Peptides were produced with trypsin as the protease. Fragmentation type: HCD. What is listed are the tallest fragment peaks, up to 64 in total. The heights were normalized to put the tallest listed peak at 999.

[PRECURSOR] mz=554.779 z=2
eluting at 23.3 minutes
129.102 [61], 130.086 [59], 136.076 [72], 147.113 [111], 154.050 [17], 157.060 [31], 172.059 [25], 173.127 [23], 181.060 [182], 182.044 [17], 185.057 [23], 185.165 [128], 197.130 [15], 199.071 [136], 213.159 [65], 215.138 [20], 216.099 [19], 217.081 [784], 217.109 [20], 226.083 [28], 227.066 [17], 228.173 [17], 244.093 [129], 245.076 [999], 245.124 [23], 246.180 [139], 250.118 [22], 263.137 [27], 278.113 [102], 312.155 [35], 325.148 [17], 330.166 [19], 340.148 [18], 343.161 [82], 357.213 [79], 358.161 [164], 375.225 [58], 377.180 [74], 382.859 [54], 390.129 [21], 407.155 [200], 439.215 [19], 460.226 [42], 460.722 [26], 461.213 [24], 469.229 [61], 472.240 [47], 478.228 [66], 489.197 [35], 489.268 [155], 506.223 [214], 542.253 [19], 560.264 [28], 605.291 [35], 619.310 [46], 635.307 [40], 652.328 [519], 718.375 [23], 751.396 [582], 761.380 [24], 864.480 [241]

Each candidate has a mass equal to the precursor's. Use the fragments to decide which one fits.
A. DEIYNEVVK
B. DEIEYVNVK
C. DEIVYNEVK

Candidate C: DEIVYNEVK. b and y ions matched to peaks: 6 for A, 6 for B and 9 for C.

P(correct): 0.99
Peaks accounted for:
ion	m/z
y1	147.113
y2	246.180
y3	375.225
y4	489.268
y5	652.328
y6	751.396
y7	864.480
b2	245.076
b3	358.161
y1-H2O	129.102
y1-NH3	130.086
y3-H2O	357.213
y4-NH3	472.240
y5-NH3	635.307
b2-H2O	227.066
b3-H2O	340.148
b4-H2O	439.215
a2	217.081
a3	330.166
int(IV-CO)	185.165
int(IV)	213.159
int(NE-CO)	216.099
int(NE-H2O)	226.083
int(NE)	244.093
int(YN-CO)	250.118
int(VY)	263.137
int(YN)	278.113
int(NEV-H2O)	325.148
int(NEV)	343.161
int(VYN)	377.180
int(YNE)	407.155
int(VYNE)	506.223
imm Y	136.076